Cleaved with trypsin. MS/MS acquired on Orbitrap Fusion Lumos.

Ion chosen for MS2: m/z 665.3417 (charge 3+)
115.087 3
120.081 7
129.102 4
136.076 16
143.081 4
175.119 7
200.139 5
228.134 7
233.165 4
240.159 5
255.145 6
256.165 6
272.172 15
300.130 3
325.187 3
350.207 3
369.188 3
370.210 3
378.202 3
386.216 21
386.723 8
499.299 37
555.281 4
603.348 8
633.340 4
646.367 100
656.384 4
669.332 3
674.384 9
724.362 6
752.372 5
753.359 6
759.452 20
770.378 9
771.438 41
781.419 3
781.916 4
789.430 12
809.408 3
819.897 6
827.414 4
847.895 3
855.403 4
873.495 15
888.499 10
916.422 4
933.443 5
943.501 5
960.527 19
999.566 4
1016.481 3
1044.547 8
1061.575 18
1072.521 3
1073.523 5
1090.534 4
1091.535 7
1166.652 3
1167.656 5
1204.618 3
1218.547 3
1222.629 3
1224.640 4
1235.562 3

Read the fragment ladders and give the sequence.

The precursor appears at m/z 665.3417 with charge 3+; its neutral mass is 1993.003 Da.

Series: y; read from: C-terminus; start: water plus a proton (19.018):
y1 175.119: +156.101 = R
y2 272.172: +97.053 = P
y3 386.216: +114.044 = N
y4 499.299: +113.083 = L/I
y5 646.367: +147.068 = F
y6 759.452: +113.085 = L/I
y7 873.495: +114.043 = N
y8 960.527: +87.032 = S
y9 1061.575: +101.048 = T
y10 1224.640: +163.065 = Y
Gap between the last y ion and the whole peptide (MH+): 769.37 = unidentified residues

b series, read from the N-terminus, beginning at a proton (1.007):
b2 143.081: +142.074 = maybe A + A
b3 256.165: +113.084 = L/I
b4 370.210: +114.045 = N
b(n) 669.332: +299.122 = unidentified residues
b(n) 770.378: +101.046 = T
b(n) 933.443: +163.065 = Y
b(n) 1235.562: +302.119 = unidentified residues

Result: [gap 142.074]LN[gap 299.122]TYTSNLFLNPR, incomplete where a mass is shown. L is written for L/I.

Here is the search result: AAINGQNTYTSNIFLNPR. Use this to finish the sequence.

Gap 142.074 -> AA (142.074)
Gap 299.122 -> GQN (299.123)
Total: 1993.002 Da calculated, 1993.003 Da from the precursor.

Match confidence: confident, 99%
Matched peaks: y5 = 646.367, y4 = 499.299, y3 = 386.216, y6 = 759.452, y8 = 960.527, y9 = 1061.575, imm. Y = 136.076, y7 = 873.495, y2 = 272.172, b8 = 770.378, y9-NH3 = 1044.547, internal IN = 228.134, y1 = 175.119, imm. F = 120.081, y2-NH3 = 255.145, b8-NH3 = 753.359, b3 = 256.165, internal IN-CO = 200.139, y8-NH3 = 943.501, b9 = 933.443, b8-H2O = 752.372, b9-NH3 = 916.422, y10 = 1224.640, b2 = 143.081, y3-NH3 = 369.188, b7 = 669.332, b12-NH3 = 1218.547, internal LNP = 325.187, b4 = 370.210, a2 = 115.087, b12 = 1235.562, internal NGQ = 300.130, b10-H2O = 1016.481